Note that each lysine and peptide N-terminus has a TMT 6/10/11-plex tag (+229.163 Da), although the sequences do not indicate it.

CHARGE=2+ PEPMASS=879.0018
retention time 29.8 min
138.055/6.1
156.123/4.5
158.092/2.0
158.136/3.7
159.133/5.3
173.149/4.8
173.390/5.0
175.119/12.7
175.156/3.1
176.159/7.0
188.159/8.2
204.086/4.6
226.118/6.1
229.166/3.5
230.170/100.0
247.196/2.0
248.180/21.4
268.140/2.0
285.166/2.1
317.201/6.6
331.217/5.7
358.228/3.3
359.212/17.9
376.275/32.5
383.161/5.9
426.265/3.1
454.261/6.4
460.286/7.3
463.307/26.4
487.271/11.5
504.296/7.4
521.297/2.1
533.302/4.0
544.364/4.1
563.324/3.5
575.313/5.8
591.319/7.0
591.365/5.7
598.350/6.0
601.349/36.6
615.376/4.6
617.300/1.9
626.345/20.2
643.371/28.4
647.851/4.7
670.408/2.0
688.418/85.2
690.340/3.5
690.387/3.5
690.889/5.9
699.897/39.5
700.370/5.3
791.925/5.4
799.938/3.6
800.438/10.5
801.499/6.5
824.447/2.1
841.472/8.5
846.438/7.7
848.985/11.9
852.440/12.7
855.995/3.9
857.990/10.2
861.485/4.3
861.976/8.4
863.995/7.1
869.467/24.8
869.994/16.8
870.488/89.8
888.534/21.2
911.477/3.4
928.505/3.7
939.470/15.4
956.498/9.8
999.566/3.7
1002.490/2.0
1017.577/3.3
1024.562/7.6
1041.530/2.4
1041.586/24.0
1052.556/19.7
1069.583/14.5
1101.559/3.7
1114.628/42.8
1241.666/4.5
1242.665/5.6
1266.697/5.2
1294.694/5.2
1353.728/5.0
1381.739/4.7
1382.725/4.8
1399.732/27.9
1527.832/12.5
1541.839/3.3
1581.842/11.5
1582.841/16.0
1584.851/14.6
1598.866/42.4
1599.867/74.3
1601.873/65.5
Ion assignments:
376.275: y_1
463.307: y_2
591.365: y_3
688.418: y_4
801.499: y_5
888.534: y_6
1017.577: y_7
1114.628: y_8
699.897: y_10^2
359.212: b_1
487.271: b_2
643.371: b_3
869.467: b_5
956.498: b_6
1069.583: b_7
1294.694: b_9
647.851: b_9^2
670.408: y_4-18
999.566: y_7-18
690.889: y_10-18^2
626.345: b_3-17
852.440: b_5-17
939.470: b_6-17
1052.556: b_7-17
575.313: b_8-17^2
331.217: a_1
615.376: a_3
841.472: a_5
928.505: a_6
1041.586: a_7
1266.697: a_9
869.994: prec-18^2
870.488: prec-17^2
226.118: int PQ
285.166: int QR
230.170: tag ion
Candidates:
- EQRPESLPQSK [high, 99%]
Modifications: only the fixed ones | Molecular formula: C70[13C]8H131N19[15N]2O24 | Precursor error: +0.3 ppm | Explained intensity: 55% | Protein match: Microtubule-associated protein futsch (futsch, Q9W596)

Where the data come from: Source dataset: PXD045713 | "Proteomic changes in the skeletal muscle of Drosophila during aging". Sample from Drosophila melanogaster. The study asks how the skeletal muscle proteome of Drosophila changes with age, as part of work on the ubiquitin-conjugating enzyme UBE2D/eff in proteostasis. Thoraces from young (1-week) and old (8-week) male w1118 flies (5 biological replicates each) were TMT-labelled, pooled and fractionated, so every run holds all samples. Peptides were produced with trypsin as the protease. Fragmentation: HCD; instrument: Orbitrap Fusion.